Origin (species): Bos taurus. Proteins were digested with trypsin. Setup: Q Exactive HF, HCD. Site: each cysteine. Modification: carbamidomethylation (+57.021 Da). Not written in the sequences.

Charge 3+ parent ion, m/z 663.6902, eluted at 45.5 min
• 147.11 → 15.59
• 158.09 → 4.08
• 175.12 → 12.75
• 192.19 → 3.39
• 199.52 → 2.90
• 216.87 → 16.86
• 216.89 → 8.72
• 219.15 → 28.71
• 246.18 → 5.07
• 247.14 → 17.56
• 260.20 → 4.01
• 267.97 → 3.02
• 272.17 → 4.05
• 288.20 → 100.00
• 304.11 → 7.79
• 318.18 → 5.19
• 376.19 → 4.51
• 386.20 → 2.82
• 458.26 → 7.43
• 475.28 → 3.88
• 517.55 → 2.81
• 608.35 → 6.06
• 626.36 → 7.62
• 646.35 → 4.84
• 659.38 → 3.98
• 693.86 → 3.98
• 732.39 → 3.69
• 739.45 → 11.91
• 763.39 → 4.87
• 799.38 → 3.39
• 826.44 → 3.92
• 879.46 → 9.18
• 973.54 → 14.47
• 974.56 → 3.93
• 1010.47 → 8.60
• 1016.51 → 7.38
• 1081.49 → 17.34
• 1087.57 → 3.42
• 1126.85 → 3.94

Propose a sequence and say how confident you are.
RVPATTLYAHFEQTNIK
Confidence: firm

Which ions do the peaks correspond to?
y1 = 147.11, y2 = 260.20, y4-NH3 = 458.26, y4 = 475.28, b6-H2O = 608.35, b6 = 626.36, b12^2+ = 693.86, y6 = 732.39, b7 = 739.45, y7 = 879.46, b9 = 973.54, y8 = 1016.51

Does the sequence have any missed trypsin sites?
1: after R1.

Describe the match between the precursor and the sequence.
The theoretical m/z is 663.6899, which gives an error of +0.4 ppm.

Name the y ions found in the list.
y1, y2, y4, y6, y7 and y8.